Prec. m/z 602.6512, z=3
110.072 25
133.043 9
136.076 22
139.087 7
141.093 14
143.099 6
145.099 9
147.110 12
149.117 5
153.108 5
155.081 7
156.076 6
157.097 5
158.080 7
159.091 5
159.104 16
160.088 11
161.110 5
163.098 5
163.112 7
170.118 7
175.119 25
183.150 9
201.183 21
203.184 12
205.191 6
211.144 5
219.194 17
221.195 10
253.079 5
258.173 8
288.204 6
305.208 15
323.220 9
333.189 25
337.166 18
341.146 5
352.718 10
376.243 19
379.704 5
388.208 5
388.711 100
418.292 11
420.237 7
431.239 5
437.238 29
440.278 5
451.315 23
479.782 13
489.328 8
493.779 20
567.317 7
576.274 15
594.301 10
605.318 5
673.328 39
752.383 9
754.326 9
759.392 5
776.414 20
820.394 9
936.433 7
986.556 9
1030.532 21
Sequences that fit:
* (+304.21)-READPLFPGADGTR	0.99
Chemical formula: C71[13C]7H124N23[15N]O25 | Monoisotopic mass: 1804.9375 Da | Matched intensity: 46% | Bonds covered: 7 of 13 | Source protein: Variable lymphocyte receptor C (C7M84_002343, A0A423TR60) | Location: 368-381 | Taxon: Penaeus vannamei | Precursor neutral mass: 1804.932 Da | Peptide ends: one end was not made by the enzyme | Order not shown by the fragments: R1-D4, G9-D11, G12-T13
Identified fragments: 388.71 b4++, 673.33 y7, 437.24 b5++, 175.12 y1, 333.19 y3, 1030.53 y10, 776.41 b4, 493.78 b6++, 337.17 y7++, 576.27 y6, 820.39 y8, 183.15 int PL-CO, 986.56 b6, 155.08 int PG, 567.32 b7++, 211.14 int PL, 759.39 b4-NH3, 379.70 b4-H2O++, 341.15 int PGAD

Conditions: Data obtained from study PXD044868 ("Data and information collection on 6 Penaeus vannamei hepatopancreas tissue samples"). The sample was taken from Penaeus vannamei. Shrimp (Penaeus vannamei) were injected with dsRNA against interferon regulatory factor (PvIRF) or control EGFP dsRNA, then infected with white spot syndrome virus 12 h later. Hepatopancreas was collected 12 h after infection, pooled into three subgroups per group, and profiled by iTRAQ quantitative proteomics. Conditions of this sample: material: hepatopancreas; treatment: white spot syndrome virus infection; time: 12 h post infection. Proteolysis: trypsin. Instrument: Q Exactive HF.